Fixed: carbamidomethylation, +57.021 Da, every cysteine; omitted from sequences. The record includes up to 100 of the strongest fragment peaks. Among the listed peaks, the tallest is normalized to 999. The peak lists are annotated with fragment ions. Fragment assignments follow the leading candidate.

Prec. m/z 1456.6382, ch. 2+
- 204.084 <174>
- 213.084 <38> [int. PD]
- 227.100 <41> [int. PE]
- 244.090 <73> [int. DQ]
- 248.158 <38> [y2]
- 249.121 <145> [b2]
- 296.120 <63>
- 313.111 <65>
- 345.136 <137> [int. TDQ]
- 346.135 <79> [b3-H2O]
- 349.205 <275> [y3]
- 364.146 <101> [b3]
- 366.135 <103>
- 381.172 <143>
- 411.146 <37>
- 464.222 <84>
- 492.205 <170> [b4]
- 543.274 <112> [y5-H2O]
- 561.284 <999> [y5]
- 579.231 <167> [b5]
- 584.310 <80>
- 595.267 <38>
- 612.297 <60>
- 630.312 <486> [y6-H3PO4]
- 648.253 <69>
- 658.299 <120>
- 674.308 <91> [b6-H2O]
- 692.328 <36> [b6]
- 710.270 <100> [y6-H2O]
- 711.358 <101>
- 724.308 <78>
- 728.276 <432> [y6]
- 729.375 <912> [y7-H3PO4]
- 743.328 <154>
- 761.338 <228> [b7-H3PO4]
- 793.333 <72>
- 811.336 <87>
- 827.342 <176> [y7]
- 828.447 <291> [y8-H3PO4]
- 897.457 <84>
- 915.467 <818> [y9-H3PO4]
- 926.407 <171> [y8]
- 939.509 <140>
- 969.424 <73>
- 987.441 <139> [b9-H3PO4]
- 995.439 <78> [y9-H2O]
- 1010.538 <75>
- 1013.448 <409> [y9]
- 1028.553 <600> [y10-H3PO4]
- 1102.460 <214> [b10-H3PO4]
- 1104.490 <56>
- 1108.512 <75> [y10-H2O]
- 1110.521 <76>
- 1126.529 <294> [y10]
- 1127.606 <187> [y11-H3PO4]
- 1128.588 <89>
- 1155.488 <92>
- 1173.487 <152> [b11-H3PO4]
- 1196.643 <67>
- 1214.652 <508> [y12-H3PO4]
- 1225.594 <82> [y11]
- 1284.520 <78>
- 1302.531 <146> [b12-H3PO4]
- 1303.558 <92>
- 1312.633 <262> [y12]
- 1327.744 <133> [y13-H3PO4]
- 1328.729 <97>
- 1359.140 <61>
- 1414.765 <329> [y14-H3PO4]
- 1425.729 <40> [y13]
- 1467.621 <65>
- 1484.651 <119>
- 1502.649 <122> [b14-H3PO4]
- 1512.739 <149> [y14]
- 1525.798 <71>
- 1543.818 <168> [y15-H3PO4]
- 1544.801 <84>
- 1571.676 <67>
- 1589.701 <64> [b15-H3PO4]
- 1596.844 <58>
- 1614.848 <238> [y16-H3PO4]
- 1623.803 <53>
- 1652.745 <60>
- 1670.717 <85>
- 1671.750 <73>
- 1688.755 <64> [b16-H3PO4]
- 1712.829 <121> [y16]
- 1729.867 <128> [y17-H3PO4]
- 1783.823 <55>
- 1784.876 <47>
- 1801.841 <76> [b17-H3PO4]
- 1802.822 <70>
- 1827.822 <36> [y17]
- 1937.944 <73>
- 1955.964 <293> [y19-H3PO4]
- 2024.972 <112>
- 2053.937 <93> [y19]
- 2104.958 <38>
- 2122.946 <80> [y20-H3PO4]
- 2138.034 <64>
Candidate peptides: {"FTDQSLS[Phospho]PEDAESLSVLSVVS[Phospho]PDTTK": 0.98}
Theoretical neutral mass: 2911.2665 Da
Precursor error: -1.6 ppm
Cleavages seen: 20 of 25
Neutral mass: 2911.262 Da
Order not fixed by the main ion series: F1-T2, P8-E9, A11-E12, P22-D23, T25-K26

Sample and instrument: The study covers Macaca mulatta and Rattus norvegicus. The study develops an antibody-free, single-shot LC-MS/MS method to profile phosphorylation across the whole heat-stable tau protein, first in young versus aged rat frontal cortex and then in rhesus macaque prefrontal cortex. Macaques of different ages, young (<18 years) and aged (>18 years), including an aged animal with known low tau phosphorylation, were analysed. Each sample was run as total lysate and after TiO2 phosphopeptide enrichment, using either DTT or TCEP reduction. Protein digestion was performed with trypsin. Spectra were acquired on Q Exactive.